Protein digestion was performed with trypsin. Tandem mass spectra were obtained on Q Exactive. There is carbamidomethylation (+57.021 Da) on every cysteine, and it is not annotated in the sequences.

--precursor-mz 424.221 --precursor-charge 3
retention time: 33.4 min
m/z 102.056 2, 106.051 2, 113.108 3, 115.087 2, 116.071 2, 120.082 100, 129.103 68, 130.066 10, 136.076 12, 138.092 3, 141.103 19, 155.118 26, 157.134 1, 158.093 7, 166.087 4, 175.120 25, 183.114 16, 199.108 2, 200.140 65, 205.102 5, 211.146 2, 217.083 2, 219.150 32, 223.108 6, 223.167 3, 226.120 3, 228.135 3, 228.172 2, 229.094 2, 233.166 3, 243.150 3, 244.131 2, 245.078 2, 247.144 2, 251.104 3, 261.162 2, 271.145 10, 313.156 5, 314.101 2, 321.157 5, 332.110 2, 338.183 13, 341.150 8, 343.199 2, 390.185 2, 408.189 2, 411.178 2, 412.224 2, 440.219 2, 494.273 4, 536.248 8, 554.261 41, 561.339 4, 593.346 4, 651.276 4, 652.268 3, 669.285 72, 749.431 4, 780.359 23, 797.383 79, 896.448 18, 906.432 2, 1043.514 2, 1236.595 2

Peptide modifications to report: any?
No modifications to list.

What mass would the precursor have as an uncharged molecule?
1269.641 Da, from (m/z − 1.00728) × 3.

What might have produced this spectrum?
NIFVKDESYR [high, 99%]

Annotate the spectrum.
y1 (175.120), y2 (338.183), y4 (554.261), y5 (669.285), y6 (797.383), y7 (896.448), y8 (1043.514), b2 (228.135), y1-NH3 (158.093), y2-NH3 (321.157), y3-NH3 (408.189), y4-H2O (536.248), y5-H2O (651.276), y6-NH3 (780.359), y6-H2O^2 (390.185), y7-NH3^2 (440.219), a2 (200.140), internal-ES (217.083), internal-FV-CO (219.150), internal-SY-CO (223.108), internal-VK (228.172), internal-IF-CO (233.166), internal-KD (244.131), internal-DE (245.078), internal-FV (247.144), internal-SY (251.104), internal-IF (261.162), internal-DES-H2O (314.101), internal-DES (332.110), internal-VKD (343.199), imm(E) (102.056), imm(F) (120.082), imm(Y) (136.076)

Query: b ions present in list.
b2.